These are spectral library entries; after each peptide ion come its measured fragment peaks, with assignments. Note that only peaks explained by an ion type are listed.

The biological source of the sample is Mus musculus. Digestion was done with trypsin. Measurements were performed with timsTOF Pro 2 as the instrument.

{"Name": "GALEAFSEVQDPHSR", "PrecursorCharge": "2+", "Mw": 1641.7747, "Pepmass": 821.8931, "mz": [224.139, 235.116, 242.147, 243.131, 244.141, 262.148, 314.170, 343.162, 343.195, 353.177, 371.190, 399.206, 414.233, 442.227, 461.238, 479.233, 484.237, 496.260, 561.300, 589.294, 601.280, 611.287, 636.798, 648.336, 676.326, 722.316, 739.348, 787.364, 805.373, 838.414, 904.446, 950.438, 967.458, 1036.478, 1037.484, 1054.491, 1183.545, 1201.558, 1272.596, 1401.644, 1402.645], "intensity": [56, 30, 52, 67, 43, 72, 71, 36, 135, 31, 290, 35, 189, 230, 29, 59, 44, 999, 74, 91, 64, 333, 66, 27, 100, 33, 379, 41, 66, 371, 130, 49, 242, 56, 59, 769, 27, 706, 339, 125, 128], "assignment": ["b3-H2O", "PH internal", "b3", "LE internal", "y2-H2O", "y2", "ALE internal", "VQD internal", "a4", "b4-H2O", "b4", "y3", "a5", "b5", "LEAF internal", "y4-NH3", "y8^2", "y4", "a6", "b6", "y10^2", "y5", "y11^2", "a7", "b7", "y6-NH3", "y6", "b8-H2O", "b8", "y7", "b9", "y8-NH3", "y8", "y9-H2O", "y9-H2O 13C", "y9", "y10-H2O", "y10", "y11", "y12", "y12 13C"]}
Est. probability: 0.99

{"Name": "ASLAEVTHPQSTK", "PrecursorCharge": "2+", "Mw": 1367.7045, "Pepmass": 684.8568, "mz": [248.160, 254.148, 272.157, 300.152, 313.148, 314.168, 335.186, 343.194, 414.199, 444.241, 446.223, 454.226, 472.244, 505.255, 513.767, 540.769, 549.276, 560.300, 571.312, 605.820, 649.339, 654.345, 675.853, 679.359, 697.359, 781.415, 791.398, 798.406, 809.422, 897.481, 1008.517, 1026.520, 1034.525, 1097.551, 1103.552, 1210.638], "intensity": [43, 198, 264, 59, 41, 40, 245, 331, 53, 39, 84, 98, 51, 116, 51, 86, 119, 999, 51, 87, 153, 48, 167, 78, 198, 95, 50, 618, 60, 394, 127, 658, 134, 456, 45, 165], "assignment": ["y2", "b3-H2O", "b3", "AEV internal", "PQS internal", "LAE internal", "y3", "b4", "PQST internal", "a5", "y4-NH3", "b5-H2O", "b5", "y9-NH3^2", "y9^2", "y10-NH3^2", "y10^2", "y5", "b6", "y11^2", "y12^2", "b7-H2O", "parent-H2O^2", "y6-H2O", "y6", "a8", "b8-H2O", "y7", "b8", "y8", "y9-H2O", "y9", "b10", "y10", "b11-H2O", "y11"]}
Est. probability: 0.99

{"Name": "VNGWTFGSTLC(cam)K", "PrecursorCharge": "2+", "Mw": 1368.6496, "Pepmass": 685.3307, "mz": [271.140, 307.142, 359.189, 375.169, 626.789, 647.322, 665.325, 687.325, 812.394, 913.442, 1099.525, 1156.540, 1270.591], "intensity": [116, 627, 137, 91, 76, 77, 510, 128, 437, 999, 192, 310, 136], "assignment": ["b3", "y2", "GSTL internal", "TLC(cam) internal", "y11-H2O^2", "y6-H2O", "y6", "b6-H2O", "y7", "y8", "y9", "y10", "y11"]}
Est. probability: 0.99

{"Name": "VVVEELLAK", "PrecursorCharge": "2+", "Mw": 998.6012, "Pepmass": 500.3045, "mz": [298.215, 328.183, 331.230, 358.158, 427.253, 444.317, 471.243, 485.256, 555.349, 556.297, 556.331, 573.356, 684.391, 702.397, 801.469, 900.537], "intensity": [34, 69, 85, 448, 88, 229, 264, 36, 40, 62, 65, 163, 162, 381, 999, 197], "assignment": ["b3", "VVE internal", "y3", "VEE internal", "b4", "y4", "VEEL internal", "EELL internal", "y5-H2O", "b5", "y5-NH3", "y5", "y6-H2O", "y6", "y7", "y8"]}
Est. probability: 0.99

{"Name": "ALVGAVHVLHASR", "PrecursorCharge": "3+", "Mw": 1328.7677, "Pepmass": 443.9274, "mz": [228.134, 262.147, 296.131, 308.168, 333.180, 350.215, 365.190, 401.717, 410.231, 453.219, 470.244, 487.271, 499.298, 523.791, 564.817, 566.301, 573.327, 583.330, 665.364, 682.394, 802.428, 819.456, 918.523, 1046.576], "intensity": [149, 56, 131, 186, 147, 52, 296, 61, 231, 144, 473, 105, 102, 95, 58, 178, 208, 999, 57, 950, 65, 596, 53, 133], "assignment": ["VGA internal", "y2", "HAS internal", "AVH internal", "y3", "HVL internal", "GAVH internal", "y7-NH3^2", "y7^2", "y4-NH3", "y4", "HVLH internal", "b10^2", "y10^2", "y11-NH3^2", "y5-NH3", "y11^2", "y5", "y6-NH3", "y6", "y7-NH3", "y7", "y8", "y10"]}
Est. probability: 0.99